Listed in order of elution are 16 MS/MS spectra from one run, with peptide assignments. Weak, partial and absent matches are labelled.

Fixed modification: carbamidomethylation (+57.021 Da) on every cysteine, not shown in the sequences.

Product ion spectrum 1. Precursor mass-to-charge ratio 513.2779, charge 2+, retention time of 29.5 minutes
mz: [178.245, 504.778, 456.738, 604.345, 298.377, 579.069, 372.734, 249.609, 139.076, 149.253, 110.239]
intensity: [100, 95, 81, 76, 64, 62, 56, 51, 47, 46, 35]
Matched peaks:
ion	m/z
y9^2	456.738
y6	604.345
Proposed sequence: IGNHTASGIR
Chance of being right: 60%
Observed mass: 1024.541 Da

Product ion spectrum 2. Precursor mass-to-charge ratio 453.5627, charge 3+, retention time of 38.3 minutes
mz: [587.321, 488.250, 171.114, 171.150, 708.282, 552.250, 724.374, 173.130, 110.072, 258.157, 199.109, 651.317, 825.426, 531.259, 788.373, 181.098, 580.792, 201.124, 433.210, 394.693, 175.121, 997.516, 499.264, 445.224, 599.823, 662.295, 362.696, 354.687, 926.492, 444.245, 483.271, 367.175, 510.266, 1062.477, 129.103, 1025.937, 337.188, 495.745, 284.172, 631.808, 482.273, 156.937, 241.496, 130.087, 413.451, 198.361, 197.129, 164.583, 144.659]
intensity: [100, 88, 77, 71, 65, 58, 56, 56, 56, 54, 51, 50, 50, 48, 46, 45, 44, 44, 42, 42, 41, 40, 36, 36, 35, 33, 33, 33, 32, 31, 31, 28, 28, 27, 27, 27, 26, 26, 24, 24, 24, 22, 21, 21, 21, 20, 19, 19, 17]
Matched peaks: nothing assigned
Proposed sequence: unassigned
Observed mass: 1357.666 Da

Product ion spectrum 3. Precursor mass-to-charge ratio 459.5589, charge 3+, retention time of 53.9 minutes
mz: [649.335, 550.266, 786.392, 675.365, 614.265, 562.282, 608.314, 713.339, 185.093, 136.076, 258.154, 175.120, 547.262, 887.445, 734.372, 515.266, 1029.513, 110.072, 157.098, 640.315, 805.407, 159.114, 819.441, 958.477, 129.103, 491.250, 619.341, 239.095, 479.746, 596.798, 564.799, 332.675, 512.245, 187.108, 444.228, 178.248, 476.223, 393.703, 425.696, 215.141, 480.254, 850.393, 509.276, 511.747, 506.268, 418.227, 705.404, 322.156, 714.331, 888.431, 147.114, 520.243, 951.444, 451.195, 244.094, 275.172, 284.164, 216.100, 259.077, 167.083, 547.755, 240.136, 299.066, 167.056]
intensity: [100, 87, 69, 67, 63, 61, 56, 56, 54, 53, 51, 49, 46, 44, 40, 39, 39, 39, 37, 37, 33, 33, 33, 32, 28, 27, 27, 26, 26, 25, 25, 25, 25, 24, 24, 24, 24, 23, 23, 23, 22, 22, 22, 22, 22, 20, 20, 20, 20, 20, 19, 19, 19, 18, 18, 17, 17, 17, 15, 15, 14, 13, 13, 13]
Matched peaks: nothing assigned
Proposed sequence: not identified
Observed mass: 1375.655 Da

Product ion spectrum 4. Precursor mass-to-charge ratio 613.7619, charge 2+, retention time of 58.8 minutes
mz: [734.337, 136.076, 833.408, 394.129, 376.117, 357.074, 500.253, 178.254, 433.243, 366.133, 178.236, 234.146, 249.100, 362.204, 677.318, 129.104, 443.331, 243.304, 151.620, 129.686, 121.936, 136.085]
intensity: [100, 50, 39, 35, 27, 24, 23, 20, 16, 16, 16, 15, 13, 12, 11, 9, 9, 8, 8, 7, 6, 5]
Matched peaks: nothing assigned
Proposed sequence: no reliable match
Observed mass: 1225.509 Da

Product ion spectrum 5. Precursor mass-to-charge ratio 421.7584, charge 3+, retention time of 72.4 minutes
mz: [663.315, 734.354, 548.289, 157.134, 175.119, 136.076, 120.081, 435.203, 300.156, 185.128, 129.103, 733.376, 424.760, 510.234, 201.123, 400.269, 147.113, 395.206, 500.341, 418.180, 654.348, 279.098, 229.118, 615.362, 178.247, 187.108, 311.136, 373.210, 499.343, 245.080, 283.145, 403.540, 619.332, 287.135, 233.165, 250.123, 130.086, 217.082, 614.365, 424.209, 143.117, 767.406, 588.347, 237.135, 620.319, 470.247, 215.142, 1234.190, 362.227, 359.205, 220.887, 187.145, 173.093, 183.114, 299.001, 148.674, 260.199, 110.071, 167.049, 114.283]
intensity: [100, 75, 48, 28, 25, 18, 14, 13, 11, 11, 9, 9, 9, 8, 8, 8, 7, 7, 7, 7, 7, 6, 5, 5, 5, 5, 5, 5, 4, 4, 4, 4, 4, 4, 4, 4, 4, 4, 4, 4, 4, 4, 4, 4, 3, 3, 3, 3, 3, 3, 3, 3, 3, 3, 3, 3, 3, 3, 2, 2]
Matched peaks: nothing assigned
Proposed sequence: no reliable match
Observed mass: 1262.253 Da

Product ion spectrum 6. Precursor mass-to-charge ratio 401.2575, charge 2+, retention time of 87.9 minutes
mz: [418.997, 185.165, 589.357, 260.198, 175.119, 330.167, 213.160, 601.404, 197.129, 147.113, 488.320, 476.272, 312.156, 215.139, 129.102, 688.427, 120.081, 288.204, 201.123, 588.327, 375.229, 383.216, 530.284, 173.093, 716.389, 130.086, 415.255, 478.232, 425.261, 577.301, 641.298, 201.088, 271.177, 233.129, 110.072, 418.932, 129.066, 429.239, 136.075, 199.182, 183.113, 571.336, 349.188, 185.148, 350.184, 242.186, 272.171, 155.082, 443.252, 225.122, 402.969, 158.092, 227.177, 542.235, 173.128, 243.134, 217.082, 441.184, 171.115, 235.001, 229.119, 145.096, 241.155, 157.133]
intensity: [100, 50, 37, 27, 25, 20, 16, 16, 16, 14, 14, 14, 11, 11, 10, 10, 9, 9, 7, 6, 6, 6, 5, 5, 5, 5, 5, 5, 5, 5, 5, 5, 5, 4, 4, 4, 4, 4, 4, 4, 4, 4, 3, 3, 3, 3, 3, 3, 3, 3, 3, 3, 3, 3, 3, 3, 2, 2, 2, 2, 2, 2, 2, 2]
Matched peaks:
ion	m/z
y1-18	129.102
y1-17	130.086
y1	147.113
a2	185.165
b2	213.160
y2-18	242.186
y2	260.198
int. LTD-18	312.156
int. LTD	330.167
y3	375.229
int. VLTD	429.239
int. LTDI	443.252
y4	476.272
y5	589.357
y6	688.427
Proposed sequence: LVLTDIK
Chance of being right: 95%
Observed mass: 800.500 Da

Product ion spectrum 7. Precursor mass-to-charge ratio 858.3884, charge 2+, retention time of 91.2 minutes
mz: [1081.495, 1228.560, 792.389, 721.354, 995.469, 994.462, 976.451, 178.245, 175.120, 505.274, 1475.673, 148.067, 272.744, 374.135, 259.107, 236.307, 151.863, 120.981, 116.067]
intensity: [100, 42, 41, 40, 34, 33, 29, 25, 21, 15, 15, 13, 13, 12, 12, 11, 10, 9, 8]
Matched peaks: nothing assigned
Proposed sequence: unassigned
Observed mass: 1714.762 Da

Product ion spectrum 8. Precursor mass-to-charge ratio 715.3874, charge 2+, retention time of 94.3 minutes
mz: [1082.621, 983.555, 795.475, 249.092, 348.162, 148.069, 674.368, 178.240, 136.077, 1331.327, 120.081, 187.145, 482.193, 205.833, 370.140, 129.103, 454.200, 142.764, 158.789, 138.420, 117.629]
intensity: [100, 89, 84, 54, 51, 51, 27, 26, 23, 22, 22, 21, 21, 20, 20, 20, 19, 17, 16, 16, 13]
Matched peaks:
ion	m/z
b2	249.092
b3	348.162
y7	795.475
y9	983.555
y10	1082.621
Proposed sequence: M(+15.99)TVVSTPPVVEVR
Chance of being right: 80%
Observed mass: 1428.760 Da

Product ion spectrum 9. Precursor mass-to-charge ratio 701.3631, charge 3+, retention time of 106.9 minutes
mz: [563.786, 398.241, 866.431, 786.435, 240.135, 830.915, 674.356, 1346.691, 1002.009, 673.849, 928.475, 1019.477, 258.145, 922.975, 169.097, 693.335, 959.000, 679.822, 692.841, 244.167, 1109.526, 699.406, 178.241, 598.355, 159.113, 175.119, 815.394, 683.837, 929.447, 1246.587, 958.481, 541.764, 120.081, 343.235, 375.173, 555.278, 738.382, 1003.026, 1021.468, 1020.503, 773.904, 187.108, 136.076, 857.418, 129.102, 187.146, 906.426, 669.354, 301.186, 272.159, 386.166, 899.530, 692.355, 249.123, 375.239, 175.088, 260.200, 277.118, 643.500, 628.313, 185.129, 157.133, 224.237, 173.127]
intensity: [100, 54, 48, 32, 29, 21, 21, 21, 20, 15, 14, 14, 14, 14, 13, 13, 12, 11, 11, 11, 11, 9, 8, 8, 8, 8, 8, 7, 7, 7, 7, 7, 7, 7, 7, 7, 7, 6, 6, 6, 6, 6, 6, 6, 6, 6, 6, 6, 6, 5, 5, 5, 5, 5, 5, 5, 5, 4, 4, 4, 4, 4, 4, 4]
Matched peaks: nothing assigned
Proposed sequence: unidentified
Observed mass: 2101.067 Da

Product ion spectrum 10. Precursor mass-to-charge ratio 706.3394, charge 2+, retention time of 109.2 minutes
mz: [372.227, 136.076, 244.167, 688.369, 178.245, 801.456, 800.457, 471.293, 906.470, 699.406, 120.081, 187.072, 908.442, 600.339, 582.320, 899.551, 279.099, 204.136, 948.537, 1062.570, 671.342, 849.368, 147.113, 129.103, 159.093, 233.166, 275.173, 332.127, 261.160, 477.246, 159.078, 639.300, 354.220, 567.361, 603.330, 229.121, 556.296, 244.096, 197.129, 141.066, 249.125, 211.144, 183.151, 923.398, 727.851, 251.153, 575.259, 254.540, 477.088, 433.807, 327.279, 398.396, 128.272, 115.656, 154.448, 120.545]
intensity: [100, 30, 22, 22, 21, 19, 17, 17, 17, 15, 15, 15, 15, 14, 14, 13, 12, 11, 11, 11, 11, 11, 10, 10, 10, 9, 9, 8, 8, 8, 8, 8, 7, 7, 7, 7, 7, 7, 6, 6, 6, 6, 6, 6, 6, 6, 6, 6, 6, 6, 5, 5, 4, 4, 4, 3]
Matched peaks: nothing assigned
Proposed sequence: unidentified
Observed mass: 1410.664 Da

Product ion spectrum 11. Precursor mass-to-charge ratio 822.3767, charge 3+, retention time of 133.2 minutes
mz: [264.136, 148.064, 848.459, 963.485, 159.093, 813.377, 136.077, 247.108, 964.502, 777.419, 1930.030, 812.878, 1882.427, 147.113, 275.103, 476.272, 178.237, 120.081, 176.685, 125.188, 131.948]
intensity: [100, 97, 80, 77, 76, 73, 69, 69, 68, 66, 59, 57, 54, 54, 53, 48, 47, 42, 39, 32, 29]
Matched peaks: nothing assigned
Proposed sequence: not identified
Observed mass: 2464.108 Da

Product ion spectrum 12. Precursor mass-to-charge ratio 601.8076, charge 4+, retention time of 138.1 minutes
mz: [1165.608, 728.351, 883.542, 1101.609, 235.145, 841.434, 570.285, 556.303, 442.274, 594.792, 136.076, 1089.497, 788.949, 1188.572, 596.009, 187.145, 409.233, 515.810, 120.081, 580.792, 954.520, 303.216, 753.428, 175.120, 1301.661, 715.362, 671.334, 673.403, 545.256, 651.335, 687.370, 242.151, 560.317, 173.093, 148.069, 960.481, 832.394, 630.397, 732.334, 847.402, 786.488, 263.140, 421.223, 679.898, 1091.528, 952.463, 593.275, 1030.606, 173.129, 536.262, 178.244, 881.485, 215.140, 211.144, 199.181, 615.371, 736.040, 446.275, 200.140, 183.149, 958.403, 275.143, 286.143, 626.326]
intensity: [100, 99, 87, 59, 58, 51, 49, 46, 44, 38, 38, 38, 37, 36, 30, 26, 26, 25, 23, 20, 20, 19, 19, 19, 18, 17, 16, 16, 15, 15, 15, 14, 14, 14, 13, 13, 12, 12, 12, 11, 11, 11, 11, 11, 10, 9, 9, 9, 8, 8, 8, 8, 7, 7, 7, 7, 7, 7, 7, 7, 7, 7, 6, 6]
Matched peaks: nothing assigned
Proposed sequence: not identified
Observed mass: 2403.201 Da

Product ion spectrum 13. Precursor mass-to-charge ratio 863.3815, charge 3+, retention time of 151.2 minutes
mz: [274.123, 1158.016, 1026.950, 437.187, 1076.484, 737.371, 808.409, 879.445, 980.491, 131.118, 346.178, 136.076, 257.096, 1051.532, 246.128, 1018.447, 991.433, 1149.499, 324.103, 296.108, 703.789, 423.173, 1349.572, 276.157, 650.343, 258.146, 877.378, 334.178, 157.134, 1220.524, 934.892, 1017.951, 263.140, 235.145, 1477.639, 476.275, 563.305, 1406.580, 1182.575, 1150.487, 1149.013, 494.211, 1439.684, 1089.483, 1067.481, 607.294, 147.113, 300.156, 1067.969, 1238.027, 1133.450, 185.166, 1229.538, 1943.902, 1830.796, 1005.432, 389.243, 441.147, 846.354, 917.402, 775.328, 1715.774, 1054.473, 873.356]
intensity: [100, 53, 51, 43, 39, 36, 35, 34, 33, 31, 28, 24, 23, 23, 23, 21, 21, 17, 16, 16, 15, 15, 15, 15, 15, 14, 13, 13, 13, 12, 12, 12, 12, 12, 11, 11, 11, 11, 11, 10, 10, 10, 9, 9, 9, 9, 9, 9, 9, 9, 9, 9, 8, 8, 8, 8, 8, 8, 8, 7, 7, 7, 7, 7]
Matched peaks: nothing assigned
Proposed sequence: unidentified
Observed mass: 2587.123 Da

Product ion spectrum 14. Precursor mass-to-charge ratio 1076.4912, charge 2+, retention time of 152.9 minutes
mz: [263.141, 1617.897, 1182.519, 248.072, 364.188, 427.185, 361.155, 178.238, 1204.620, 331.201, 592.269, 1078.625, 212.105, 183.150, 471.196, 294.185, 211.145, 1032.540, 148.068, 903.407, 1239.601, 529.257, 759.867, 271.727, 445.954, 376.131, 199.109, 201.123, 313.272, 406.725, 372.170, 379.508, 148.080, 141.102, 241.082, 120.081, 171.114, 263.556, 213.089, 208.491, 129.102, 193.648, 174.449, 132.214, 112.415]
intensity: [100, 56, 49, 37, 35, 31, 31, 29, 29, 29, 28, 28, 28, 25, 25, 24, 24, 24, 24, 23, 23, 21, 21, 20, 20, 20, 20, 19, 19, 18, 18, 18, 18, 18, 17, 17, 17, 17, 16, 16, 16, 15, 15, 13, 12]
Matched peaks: nothing assigned
Proposed sequence: no reliable match
Observed mass: 2150.968 Da

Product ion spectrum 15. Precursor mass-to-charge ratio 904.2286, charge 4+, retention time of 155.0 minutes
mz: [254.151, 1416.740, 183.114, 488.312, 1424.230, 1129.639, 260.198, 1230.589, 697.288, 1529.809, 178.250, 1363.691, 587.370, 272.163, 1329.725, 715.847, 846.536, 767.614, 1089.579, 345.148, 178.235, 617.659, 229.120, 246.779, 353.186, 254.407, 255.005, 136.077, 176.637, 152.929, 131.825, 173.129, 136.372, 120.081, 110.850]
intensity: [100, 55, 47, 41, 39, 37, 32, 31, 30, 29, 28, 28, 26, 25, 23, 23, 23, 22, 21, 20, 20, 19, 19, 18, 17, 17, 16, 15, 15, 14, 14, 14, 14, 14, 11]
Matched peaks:
ion	m/z
a2	173.129
b2-18	183.114
int. VE	229.120
b3-18	254.151
y2	260.198
b3	272.163
y4	488.312
y5	587.370
y10	1129.639
y12	1329.725
y13	1416.740
y28^2	1529.809
Proposed sequence: LSALGNVIACNDHVAIVHAEISAETEQALVEVLK
Chance of being right: 60%
Observed mass: 3612.885 Da

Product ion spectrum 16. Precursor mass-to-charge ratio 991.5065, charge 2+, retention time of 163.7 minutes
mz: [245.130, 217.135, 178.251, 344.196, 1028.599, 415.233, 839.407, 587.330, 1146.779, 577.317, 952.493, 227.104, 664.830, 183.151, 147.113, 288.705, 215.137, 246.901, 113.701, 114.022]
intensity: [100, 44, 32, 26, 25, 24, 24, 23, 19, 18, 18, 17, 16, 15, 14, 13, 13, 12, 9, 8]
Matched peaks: nothing assigned
Proposed sequence: unassigned
Observed mass: 1980.998 Da

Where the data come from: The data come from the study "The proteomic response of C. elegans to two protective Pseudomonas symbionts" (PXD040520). Species sampled: Caenorhabditis elegans. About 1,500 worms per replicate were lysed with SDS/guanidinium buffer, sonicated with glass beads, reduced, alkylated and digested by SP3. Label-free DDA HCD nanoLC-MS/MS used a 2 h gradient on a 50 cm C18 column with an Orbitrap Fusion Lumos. Sample conditions: material: whole body; genotype: wild type; treatment: Pseudomonas lurida MYb11; time: 12 h post L4 (young adult); medium: peptone-free medium plates. Proteins were proteolysed with trypsin. Data were collected with HCD fragmentation on Orbitrap Fusion Lumos.